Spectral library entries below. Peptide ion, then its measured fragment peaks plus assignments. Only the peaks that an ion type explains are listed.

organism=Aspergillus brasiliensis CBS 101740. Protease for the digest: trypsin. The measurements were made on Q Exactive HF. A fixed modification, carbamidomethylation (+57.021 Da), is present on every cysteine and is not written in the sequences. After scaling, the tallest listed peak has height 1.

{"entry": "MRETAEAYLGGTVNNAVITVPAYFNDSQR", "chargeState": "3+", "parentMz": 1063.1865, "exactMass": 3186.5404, "mass_to_charge": [300.129, 390.209, 399.196, 549.253, 766.346, 789.359, 804.381, 830.890, 831.382, 839.895, 929.411, 952.421, 1065.503, 1097.499, 1122.513, 1179.540, 1196.557, 1297.617, 1379.660, 1410.707, 1509.781], "RelativeIntensity": [0.07, 0.07, 0.04, 0.08, 0.06, 0.07, 0.03, 0.05, 0.06, 0.16, 0.08, 0.08, 0.13, 1.00, 0.04, 0.05, 0.10, 0.24, 0.06, 0.22, 0.07], "ion": ["int(NNA)", "y3", "int(VNNA)", "y9^2+", "y6", "b7", "b15^2+", "b16-H2O^2+", "b16-NH3^2+", "b16^2+", "y7", "b8", "b9", "y9", "b10", "b11", "y10", "y11", "b13", "y12", "y13"]}
Confidence: near certain, 99%